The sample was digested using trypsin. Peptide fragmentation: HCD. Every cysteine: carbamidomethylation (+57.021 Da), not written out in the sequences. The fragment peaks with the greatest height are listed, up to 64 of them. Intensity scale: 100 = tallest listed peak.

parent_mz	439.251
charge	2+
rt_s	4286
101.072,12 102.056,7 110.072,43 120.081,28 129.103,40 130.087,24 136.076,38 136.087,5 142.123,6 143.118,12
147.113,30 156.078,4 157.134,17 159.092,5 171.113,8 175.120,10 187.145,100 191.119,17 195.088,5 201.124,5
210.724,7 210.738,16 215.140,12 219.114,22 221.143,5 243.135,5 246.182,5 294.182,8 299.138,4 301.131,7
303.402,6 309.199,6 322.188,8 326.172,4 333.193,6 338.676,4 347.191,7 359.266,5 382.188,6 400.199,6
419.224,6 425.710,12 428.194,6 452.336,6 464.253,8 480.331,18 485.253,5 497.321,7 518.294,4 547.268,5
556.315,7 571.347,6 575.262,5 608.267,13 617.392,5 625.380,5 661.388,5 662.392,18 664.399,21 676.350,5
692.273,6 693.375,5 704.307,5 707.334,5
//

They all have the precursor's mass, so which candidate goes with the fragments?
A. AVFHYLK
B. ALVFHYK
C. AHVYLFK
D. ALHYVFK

D
b and y ion matches: 2 for A, 3 for B, 2 for C and 7 for D.

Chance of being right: 98%
Matched peaks:
mz,ion
110.072,immonium H
120.081,immonium F
129.103,y1-H2O
130.087,y1-NH3
136.076,immonium Y
147.113,y1
157.134,a2
294.182,y2
322.188,b3
338.676,y5-NH3 2+
347.191,y5 2+
400.199,int HYV
485.253,b4
547.268,int HYVF
556.315,y4
676.350,y5-NH3
693.375,y5